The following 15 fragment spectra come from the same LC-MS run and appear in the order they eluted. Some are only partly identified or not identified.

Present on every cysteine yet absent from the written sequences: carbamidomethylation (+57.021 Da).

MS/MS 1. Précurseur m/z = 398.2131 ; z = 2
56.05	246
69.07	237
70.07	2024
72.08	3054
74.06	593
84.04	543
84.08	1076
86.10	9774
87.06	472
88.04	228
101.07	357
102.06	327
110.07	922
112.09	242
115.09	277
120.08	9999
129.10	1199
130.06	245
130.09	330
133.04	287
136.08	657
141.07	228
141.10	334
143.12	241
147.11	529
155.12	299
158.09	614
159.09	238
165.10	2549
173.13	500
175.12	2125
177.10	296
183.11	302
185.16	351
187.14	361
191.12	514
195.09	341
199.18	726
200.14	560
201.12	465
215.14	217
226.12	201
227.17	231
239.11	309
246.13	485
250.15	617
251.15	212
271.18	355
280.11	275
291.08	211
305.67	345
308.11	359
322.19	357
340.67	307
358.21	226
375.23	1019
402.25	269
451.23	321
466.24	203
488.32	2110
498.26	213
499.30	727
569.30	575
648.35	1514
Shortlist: unidentified

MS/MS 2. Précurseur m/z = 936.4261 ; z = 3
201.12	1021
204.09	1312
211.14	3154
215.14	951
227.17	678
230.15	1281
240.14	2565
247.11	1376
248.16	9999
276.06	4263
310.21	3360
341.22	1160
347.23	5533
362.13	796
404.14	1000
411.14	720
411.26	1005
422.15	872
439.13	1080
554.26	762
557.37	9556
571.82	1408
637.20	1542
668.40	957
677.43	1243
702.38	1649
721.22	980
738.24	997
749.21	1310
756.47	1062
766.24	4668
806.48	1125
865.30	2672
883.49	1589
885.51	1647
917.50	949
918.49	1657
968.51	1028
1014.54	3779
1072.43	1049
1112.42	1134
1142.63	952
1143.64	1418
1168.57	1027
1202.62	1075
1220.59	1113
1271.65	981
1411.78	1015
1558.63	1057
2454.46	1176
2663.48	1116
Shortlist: no reliable match

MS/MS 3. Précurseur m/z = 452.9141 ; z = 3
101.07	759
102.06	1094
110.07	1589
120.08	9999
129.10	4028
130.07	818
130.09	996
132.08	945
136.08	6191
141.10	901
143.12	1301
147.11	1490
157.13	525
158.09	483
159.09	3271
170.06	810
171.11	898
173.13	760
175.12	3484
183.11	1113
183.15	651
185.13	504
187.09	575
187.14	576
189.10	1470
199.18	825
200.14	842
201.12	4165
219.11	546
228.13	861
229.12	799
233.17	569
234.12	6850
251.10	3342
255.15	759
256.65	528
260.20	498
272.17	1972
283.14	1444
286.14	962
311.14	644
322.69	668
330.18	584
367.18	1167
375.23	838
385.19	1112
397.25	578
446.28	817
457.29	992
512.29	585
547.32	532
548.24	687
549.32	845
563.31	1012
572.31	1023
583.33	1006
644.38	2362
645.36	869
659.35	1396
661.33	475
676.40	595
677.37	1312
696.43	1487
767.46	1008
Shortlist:
  GGSPPAPLPAHLSR, probability 0.50
What each peak is:
ion	m/z
imm. H	110.07
y1-NH3	158.09
y1	175.12
y4++	256.65
y3	375.23
y4	512.29
y5	583.33
b8-H2O	659.35

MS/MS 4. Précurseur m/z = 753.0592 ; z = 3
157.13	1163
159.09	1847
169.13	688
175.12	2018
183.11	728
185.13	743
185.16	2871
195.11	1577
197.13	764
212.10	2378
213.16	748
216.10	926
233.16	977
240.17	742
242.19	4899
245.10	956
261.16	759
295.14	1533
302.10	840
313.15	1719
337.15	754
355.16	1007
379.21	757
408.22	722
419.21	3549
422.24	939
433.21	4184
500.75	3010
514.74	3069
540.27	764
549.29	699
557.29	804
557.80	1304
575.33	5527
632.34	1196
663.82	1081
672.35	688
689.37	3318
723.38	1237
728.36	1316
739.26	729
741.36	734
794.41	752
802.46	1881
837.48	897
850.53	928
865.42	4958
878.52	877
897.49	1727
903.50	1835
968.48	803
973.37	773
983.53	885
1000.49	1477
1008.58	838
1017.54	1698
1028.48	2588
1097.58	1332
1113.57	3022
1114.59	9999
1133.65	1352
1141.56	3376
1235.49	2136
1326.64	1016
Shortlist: none found

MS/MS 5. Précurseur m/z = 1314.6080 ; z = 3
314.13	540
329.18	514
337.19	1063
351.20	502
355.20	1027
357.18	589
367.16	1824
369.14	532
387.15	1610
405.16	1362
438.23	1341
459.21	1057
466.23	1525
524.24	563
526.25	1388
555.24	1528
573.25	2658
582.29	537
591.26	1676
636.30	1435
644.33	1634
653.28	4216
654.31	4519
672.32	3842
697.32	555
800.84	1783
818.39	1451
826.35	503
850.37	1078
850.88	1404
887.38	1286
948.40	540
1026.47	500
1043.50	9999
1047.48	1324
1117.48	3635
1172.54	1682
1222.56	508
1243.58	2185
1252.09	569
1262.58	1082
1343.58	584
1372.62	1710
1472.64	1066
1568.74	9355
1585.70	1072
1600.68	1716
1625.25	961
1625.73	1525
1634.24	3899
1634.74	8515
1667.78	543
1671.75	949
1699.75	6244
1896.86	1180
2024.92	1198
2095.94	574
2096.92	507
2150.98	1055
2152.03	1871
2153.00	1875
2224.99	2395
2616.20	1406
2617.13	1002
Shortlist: none found

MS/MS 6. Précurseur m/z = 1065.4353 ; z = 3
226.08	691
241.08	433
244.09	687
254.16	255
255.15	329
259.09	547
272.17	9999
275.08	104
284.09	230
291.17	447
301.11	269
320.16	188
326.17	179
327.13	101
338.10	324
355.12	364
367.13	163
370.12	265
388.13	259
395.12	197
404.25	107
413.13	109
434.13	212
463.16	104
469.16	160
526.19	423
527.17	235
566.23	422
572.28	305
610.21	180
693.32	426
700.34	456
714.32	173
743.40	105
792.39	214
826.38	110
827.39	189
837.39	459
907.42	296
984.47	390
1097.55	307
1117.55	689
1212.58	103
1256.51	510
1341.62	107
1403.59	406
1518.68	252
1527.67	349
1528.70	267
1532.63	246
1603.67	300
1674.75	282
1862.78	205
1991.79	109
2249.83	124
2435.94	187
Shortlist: unassigned
Part of the spectrum fits: ENENGEEEEEEAEFGEEDLFHQQGDPR, charge 3, m/z 1064.77; its peaks: b2 244.09, y2 272.17, y5 572.28, y6 700.34, y7 837.39, y8 984.47, y9 1097.55, y10 1212.58, y11 1341.62, y14 1674.75

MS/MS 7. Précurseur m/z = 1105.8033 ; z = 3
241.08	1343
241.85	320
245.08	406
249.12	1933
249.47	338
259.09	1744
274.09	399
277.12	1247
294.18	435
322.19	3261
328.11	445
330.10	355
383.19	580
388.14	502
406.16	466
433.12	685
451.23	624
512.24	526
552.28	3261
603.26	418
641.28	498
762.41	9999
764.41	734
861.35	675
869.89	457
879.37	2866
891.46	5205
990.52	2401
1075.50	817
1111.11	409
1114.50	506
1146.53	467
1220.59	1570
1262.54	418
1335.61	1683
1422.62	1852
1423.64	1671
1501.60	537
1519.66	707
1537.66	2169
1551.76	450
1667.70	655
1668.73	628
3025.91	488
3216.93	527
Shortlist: no reliable match

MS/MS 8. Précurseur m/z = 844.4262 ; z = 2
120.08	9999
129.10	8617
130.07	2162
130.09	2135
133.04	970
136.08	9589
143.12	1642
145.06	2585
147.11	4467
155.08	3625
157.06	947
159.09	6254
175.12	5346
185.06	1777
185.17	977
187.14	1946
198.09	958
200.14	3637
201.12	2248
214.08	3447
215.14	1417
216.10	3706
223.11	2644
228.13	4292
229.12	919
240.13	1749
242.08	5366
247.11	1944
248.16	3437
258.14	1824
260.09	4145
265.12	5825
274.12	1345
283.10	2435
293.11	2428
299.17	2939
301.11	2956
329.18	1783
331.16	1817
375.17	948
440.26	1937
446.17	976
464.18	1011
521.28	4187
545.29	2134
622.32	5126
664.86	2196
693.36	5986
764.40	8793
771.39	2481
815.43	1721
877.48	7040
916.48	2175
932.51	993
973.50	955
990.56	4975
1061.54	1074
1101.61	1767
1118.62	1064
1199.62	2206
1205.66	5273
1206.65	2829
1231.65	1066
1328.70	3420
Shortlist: not identified

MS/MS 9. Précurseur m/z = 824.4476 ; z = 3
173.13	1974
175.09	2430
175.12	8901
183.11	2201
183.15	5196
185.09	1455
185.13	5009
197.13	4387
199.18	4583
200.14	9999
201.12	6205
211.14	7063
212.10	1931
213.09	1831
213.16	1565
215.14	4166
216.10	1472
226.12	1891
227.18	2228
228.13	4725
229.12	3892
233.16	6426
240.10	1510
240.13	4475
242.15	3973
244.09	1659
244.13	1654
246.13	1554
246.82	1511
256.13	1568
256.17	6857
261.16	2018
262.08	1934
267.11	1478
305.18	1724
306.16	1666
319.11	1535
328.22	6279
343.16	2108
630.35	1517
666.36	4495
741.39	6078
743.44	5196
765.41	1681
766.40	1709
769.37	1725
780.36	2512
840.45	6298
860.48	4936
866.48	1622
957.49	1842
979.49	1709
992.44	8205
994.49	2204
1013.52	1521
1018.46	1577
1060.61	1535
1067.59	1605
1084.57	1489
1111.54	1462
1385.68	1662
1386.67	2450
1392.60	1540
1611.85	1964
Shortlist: unassigned

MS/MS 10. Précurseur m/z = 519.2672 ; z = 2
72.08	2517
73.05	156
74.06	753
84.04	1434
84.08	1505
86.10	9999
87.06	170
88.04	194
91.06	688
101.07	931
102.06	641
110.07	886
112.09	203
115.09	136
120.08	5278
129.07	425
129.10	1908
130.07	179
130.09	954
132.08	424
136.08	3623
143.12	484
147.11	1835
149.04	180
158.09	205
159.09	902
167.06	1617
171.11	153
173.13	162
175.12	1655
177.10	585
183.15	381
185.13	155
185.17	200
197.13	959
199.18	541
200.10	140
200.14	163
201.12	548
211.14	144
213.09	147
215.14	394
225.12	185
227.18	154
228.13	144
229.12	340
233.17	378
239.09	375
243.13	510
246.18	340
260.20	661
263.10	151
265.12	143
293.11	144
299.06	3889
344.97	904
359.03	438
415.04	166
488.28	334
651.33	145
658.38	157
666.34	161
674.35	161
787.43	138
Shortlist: no reliable match

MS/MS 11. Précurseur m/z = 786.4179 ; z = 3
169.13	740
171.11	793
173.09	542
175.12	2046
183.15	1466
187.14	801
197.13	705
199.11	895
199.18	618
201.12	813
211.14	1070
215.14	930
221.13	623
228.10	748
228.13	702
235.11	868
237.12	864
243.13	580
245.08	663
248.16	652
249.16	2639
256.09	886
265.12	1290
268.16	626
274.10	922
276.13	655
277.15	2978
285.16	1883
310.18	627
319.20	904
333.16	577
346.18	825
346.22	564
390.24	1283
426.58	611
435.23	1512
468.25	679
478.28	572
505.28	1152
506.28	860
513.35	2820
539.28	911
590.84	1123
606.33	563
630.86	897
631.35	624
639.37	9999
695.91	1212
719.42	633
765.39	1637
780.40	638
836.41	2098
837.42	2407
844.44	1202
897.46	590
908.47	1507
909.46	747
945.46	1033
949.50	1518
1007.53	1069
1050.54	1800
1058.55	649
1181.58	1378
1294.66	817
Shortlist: unidentified

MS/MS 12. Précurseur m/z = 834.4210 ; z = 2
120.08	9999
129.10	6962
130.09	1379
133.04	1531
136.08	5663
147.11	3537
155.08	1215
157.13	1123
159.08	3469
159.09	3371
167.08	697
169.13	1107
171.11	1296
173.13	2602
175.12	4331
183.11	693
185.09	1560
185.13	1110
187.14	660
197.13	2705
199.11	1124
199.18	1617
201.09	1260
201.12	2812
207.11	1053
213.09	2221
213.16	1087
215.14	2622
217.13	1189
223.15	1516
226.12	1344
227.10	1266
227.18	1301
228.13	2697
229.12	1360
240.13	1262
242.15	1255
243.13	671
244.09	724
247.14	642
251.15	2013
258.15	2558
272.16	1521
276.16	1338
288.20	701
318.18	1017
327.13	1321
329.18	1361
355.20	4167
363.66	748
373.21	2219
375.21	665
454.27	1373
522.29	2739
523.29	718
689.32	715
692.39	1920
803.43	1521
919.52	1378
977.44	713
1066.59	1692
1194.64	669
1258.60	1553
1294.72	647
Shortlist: no confident match

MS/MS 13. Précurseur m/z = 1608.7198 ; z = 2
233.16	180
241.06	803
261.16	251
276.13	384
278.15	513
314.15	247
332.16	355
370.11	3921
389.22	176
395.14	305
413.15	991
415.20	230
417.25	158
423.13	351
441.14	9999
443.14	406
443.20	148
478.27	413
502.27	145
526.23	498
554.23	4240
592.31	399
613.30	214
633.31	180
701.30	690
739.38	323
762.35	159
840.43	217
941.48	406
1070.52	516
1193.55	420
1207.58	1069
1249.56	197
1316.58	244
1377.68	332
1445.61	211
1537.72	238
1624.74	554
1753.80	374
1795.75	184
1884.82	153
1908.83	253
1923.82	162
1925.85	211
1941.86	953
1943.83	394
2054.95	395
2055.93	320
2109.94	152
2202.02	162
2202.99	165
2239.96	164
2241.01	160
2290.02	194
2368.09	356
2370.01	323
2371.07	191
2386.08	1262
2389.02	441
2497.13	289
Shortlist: none found

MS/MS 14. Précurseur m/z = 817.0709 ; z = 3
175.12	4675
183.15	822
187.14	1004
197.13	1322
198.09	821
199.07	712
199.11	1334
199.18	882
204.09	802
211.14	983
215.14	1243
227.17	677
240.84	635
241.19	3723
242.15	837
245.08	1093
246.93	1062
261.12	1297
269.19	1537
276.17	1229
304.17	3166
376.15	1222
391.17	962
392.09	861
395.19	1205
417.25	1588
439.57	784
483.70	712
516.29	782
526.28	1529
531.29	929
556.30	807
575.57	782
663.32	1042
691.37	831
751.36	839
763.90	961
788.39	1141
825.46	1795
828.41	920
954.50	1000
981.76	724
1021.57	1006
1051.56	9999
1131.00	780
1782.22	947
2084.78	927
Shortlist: unassigned

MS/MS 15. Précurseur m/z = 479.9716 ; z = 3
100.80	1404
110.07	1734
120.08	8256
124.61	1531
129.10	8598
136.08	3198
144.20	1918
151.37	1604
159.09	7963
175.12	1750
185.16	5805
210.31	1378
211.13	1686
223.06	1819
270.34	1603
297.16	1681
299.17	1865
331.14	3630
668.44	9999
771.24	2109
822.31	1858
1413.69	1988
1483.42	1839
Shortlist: unknown

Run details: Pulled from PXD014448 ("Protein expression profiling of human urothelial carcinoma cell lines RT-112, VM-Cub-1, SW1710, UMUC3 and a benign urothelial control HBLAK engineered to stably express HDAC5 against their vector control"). Sampled organism(s): Homo sapiens. Sample details: strain: RT-112; material: cultured cells; genotype: empty vector control; health: urothelial carcinoma; medium: DMEM GlutaMAX with 10% fetal calf serum. Enzyme used for proteolysis: trypsin. Mass spectrometer: Q Exactive. Fragmentation method: HCD.